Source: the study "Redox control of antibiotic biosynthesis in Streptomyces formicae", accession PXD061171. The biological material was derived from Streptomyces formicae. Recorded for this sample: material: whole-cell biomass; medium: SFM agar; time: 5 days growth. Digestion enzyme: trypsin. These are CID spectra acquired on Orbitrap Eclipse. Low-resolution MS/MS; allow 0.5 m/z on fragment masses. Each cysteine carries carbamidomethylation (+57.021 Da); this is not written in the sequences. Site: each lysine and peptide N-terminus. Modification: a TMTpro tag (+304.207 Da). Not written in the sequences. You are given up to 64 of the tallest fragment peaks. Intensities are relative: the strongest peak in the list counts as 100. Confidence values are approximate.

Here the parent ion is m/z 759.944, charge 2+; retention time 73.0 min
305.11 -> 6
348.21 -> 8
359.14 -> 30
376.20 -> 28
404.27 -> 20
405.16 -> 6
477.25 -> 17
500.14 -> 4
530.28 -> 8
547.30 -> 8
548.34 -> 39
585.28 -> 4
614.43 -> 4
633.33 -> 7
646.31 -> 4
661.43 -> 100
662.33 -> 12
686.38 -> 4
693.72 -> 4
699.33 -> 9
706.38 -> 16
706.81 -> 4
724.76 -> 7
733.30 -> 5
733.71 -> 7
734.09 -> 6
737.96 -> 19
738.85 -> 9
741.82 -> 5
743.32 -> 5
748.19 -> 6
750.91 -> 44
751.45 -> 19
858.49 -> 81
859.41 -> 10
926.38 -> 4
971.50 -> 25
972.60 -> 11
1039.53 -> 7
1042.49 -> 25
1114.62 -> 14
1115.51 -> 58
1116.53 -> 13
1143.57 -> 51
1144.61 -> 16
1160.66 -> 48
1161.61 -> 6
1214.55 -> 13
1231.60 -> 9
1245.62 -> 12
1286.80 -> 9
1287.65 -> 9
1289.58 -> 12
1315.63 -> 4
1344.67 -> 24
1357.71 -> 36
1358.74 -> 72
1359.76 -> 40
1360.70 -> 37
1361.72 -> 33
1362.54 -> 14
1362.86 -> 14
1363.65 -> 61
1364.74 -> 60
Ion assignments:
- 348.21: a1
- 359.14: y3
- 376.20: b1
- 477.25: b2
- 530.28: b3-H2O
- 548.34: b3
- 633.33: a4
- 661.43: b4
- 662.33: b4 iso1
- 743.32: y7-H2O
- 750.91: precursor-H2O++
- 858.49: y8
- 859.41: y8 iso1
- 926.38: b7-H2O
- 971.50: y9
- 972.60: y9 iso1
- 1042.49: y10
- 1143.57: y11
- 1144.61: y11 iso1
- 1160.66: b9
- 1161.61: b9 iso1
- 1231.60: b10
- 1344.67: b11
Top hit: ATAIPSVTDALR, confident, 99%
Mods: only the fixed ones | Molecular formula: C60[13C]7H116N16[15N]2O21 | Bonds covered: 7 of 11 | Organism: Streptomyces formicae | Measured neutral mass: 1517.873 Da | Order not fixed by the main ion series: P5-D9